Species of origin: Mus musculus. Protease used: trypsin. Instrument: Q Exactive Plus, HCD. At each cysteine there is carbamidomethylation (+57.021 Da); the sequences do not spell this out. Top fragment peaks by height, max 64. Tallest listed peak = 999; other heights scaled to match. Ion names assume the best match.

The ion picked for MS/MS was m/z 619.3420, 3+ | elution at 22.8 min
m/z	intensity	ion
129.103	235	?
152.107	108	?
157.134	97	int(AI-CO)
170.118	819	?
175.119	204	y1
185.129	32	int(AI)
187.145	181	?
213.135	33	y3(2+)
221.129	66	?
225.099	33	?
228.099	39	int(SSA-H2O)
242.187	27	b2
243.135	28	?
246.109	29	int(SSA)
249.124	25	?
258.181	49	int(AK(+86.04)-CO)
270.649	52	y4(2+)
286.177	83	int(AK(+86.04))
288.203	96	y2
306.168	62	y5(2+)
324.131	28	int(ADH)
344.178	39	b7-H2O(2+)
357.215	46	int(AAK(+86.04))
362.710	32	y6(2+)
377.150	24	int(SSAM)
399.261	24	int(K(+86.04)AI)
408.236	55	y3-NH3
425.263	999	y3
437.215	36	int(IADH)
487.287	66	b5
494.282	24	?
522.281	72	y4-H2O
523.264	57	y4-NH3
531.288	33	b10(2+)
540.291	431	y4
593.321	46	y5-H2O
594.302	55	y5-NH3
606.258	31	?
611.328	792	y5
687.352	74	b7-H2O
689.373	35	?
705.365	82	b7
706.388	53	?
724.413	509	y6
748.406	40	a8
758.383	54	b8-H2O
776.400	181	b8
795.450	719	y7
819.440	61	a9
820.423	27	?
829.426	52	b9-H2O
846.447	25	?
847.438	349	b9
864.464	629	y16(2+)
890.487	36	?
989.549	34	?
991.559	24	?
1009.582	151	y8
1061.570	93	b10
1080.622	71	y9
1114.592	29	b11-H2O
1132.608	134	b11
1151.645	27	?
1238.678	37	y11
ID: KLSSAMSAAK(+86.04)AIADHIR (fairly confident, 90%)
Molecular formula: C79H138N24O25S
Monoisotopic mass: 1854.9986 Da
Error: +3.0 ppm
Intensity explained: 79%
Bond coverage: 14 of 16
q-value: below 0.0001
Taxon: Mus musculus
Observed mass: 1855.004 Da